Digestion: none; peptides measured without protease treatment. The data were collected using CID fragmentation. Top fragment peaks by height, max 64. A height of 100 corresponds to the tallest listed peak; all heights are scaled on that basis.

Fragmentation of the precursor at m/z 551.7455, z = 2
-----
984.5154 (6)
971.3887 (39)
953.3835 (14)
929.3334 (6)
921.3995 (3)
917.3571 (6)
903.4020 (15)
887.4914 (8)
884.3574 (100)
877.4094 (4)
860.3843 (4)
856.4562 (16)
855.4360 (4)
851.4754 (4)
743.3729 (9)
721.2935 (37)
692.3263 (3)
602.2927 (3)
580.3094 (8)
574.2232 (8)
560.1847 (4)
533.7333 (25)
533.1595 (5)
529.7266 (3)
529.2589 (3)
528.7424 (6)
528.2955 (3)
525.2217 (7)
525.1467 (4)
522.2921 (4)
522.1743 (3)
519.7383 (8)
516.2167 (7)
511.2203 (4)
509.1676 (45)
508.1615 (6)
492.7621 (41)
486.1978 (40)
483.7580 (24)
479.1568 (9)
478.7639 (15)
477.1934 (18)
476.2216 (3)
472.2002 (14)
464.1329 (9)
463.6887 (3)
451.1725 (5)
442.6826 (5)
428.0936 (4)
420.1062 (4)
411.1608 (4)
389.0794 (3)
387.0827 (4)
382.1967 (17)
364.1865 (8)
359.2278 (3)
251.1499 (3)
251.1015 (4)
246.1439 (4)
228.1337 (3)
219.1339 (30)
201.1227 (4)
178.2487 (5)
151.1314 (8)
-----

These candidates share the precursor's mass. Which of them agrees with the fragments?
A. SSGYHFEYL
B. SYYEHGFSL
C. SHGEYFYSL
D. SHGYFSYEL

Answer C: SHGEYFYSL.

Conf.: 0.99
Labelled peaks:
* 201.1227 = y2-H2O
* 219.1339 = y2
* 251.1015 = YS internal
* 364.1865 = y3-H2O
* 382.1967 = y3
* 411.1608 = b4
* 442.6826 = b7^2
* 477.1934 = b8-H2O^2
* 486.1978 = b8^2
* 574.2232 = b5
* 692.3263 = y5
* 721.2935 = b6
* 860.3843 = y7-H2O
* 884.3574 = b7
* 953.3835 = b8-H2O
* 971.3887 = b8